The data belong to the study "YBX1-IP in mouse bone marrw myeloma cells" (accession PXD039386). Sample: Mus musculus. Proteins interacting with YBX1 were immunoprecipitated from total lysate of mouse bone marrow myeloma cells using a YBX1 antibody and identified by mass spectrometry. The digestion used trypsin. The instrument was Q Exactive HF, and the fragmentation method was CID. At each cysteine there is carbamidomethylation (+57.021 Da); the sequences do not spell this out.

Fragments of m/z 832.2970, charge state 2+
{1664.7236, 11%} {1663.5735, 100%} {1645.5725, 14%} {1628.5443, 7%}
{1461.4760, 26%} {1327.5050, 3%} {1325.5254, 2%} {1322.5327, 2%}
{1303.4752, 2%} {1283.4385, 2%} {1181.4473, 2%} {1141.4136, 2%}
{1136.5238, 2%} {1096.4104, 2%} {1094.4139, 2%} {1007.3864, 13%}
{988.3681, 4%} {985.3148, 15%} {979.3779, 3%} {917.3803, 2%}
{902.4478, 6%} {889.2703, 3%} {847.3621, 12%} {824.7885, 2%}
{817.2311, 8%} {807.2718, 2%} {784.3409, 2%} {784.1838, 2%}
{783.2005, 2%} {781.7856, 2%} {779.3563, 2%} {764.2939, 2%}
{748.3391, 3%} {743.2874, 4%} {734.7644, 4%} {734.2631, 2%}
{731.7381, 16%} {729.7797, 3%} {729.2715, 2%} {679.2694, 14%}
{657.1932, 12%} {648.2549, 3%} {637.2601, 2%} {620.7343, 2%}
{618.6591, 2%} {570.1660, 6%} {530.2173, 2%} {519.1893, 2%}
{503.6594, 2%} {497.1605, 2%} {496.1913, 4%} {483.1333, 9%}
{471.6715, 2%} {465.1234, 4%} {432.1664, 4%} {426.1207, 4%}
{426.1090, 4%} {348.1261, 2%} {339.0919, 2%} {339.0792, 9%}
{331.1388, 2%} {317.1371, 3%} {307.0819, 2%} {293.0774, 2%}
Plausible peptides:
1) TTCCRPACSSGSCC: 99%
PTMs: only the fixed ones
Theoretical neutral mass: 1662.5677 Da
Matched intensity: 63%
Bonds covered: 9 of 13
Precursor neutral mass: 1662.579 Da
Fragment annotation: 339.08 = y2 | 426.11 = y3 | 483.13 = y4 | 570.17 = y5 | 657.19 = y6 | 817.23 = y7 | 985.31 = y9 | 1141.41 = y10 | 1461.48 = y12 | 679.27 = b5 | 847.36 = b7 | 1007.39 = b8 | 1094.41 = b9 | 1181.45 = b10 | 1325.53 = b12 | 465.12 = y4-H2O | 1283.44 = y11-H2O | 734.26 = b13-H2O²⁺ | 734.76 = b13-NH3²⁺ | 1663.57 = p